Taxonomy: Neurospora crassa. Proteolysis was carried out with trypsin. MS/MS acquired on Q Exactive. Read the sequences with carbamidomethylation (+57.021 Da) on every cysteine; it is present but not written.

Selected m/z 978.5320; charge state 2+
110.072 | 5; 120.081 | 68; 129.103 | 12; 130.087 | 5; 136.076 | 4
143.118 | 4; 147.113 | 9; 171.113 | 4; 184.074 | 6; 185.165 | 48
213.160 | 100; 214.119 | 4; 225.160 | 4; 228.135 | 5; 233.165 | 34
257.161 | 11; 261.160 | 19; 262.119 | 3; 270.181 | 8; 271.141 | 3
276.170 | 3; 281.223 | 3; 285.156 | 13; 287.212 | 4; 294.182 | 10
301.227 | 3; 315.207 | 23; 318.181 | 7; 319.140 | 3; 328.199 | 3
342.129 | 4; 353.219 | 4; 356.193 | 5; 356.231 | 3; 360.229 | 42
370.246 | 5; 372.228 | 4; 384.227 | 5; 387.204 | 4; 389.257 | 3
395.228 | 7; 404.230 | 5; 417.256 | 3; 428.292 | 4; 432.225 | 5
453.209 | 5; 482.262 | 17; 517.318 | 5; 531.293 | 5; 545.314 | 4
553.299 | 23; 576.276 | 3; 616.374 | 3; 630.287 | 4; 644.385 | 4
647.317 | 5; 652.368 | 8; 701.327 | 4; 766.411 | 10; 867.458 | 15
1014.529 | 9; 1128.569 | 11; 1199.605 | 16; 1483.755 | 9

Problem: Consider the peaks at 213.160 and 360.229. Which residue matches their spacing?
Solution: Measured gap 147.069 versus residue mass 147.068: a match to phenylalanine (F).

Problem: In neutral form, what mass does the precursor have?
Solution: 1955.049 Da. Working: subtract the proton mass 1.00728 from the m/z, then multiply by 2.

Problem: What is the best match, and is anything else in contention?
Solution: VLFIGGGIANFTNVASTFK
Confidence in the match: 99%
Not ruled out: n/a

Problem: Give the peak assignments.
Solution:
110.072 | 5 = n/a; 120.081 | 68 = imm. F; 129.103 | 12 = y1-H2O; 130.087 | 5 = y1-NH3; 136.076 | 4 = n/a
143.118 | 4 = IG-CO internal; 147.113 | 9 = y1; 171.113 | 4 = IG internal; 184.074 | 6 = n/a; 185.165 | 48 = a2
213.160 | 100 = b2; 214.119 | 4 = NV internal; 225.160 | 4 = n/a; 228.135 | 5 = IGG internal; 233.165 | 34 = LF-CO internal
257.161 | 11 = n/a; 261.160 | 19 = LF internal; 262.119 | 3 = NF internal; 270.181 | 8 = n/a; 271.141 | 3 = n/a
276.170 | 3 = y2-H2O; 281.223 | 3 = n/a; 285.156 | 13 = NVA internal; 287.212 | 4 = n/a; 294.182 | 10 = y2
301.227 | 3 = n/a; 315.207 | 23 = n/a; 318.181 | 7 = FIG internal; 319.140 | 3 = n/a; 328.199 | 3 = n/a
342.129 | 4 = n/a; 353.219 | 4 = n/a; 356.193 | 5 = GIAN internal; 356.231 | 3 = n/a; 360.229 | 42 = b3
370.246 | 5 = n/a; 372.228 | 4 = n/a; 384.227 | 5 = n/a; 387.204 | 4 = n/a; 389.257 | 3 = n/a
395.228 | 7 = y3; 404.230 | 5 = n/a; 417.256 | 3 = n/a; 428.292 | 4 = n/a; 432.225 | 5 = n/a
453.209 | 5 = n/a; 482.262 | 17 = y4; 517.318 | 5 = n/a; 531.293 | 5 = n/a; 545.314 | 4 = n/a
553.299 | 23 = y5; 576.276 | 3 = n/a; 616.374 | 3 = n/a; 630.287 | 4 = n/a; 644.385 | 4 = n/a
647.317 | 5 = n/a; 652.368 | 8 = y6; 701.327 | 4 = n/a; 766.411 | 10 = y7; 867.458 | 15 = y8
1014.529 | 9 = y9; 1128.569 | 11 = y10; 1199.605 | 16 = y11; 1483.755 | 9 = y15

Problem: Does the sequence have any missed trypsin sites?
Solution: No, none.

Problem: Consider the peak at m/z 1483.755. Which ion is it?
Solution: You are looking at y15 at m/z 1483.755, which corresponds to the last 15 residues (GGGIANFTNVASTFK), charge 1+.

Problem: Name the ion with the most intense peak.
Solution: You are looking at b2 at m/z 213.160, which corresponds to the first 2 residues (VL), charge 1+.

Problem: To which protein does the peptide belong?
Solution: ATP citrate synthase (NCU06783, V5IN52), residues 390 to 408.